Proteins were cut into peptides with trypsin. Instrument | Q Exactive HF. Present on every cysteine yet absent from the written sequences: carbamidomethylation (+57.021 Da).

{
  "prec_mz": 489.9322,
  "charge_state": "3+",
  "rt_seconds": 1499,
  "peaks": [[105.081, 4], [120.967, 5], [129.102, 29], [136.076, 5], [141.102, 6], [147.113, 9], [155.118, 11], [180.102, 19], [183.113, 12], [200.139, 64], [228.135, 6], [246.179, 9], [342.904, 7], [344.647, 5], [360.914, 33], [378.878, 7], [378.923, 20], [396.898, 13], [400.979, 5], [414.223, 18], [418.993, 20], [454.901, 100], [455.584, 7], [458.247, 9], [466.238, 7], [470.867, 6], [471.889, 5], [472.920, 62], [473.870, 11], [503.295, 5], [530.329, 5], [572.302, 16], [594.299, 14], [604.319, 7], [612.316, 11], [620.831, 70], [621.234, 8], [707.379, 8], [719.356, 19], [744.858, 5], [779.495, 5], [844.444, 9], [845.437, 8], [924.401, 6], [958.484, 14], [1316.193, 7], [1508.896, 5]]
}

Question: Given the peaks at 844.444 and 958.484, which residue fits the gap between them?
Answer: The two peaks differ by 114.040; this matches asparagine (N), residue mass 114.043.

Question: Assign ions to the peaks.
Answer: 466.238 y3 +QYR | 594.299 y4 +Q | 707.379 y5 +L | 844.444 y6 +H | 958.484 y7 +N | 572.302 y9^2 +GK | 620.831 y10^2 +P | 414.223 y10^3 | 228.135 b2 +NI | 612.316 y10-17^2 | 200.139 a2 | 136.076 imm Y

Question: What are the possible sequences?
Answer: NIPGKNHLQQYR, probability 0.99